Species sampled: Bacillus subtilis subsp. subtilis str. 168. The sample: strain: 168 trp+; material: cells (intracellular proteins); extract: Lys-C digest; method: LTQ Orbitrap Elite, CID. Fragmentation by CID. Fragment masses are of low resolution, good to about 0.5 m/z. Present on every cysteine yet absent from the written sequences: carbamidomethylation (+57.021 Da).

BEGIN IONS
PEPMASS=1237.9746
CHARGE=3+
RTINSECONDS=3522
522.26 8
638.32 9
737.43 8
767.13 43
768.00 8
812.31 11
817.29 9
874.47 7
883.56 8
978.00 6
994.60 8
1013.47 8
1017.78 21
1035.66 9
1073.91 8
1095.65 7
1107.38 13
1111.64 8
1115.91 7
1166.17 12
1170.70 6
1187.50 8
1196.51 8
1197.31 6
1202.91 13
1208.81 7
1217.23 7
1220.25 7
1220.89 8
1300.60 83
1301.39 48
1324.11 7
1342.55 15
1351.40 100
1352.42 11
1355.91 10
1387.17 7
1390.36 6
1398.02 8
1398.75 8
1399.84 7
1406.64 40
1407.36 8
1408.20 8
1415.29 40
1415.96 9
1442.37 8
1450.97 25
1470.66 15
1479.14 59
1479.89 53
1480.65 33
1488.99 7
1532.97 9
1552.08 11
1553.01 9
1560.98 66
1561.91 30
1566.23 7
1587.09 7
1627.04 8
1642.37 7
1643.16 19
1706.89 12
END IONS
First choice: VTVEYYGAQTPLNQ(+0.98)LSSIN(+0.98)VPEARMLVITPYDK
Assignment confidence: 40%
Not ruled out: VTVEYYGAQTPLN(+0.98)QLSSIN(+0.98)VPEARMLVITPYDK (prob. 30%); anything else (prob. 30%)
The peaks do not settle the modification site.
Precursor neutral mass: 3710.902 Da
Explained peaks (top candidate): 522.26 y4+, 1532.97 y13+, 767.13 y13++, 1017.78 y18++, 1073.91 y19++, 1300.60 y23++, 1351.40 y24++, 1415.29 y25++, 1450.97 y26++, 1479.14 y27++, 1560.98 y28++, 1642.37 y29++, 1706.89 y30++, 812.31 b7+, 1488.99 b27++, 737.43 b6-H2O+, 883.56 b16++ or b8+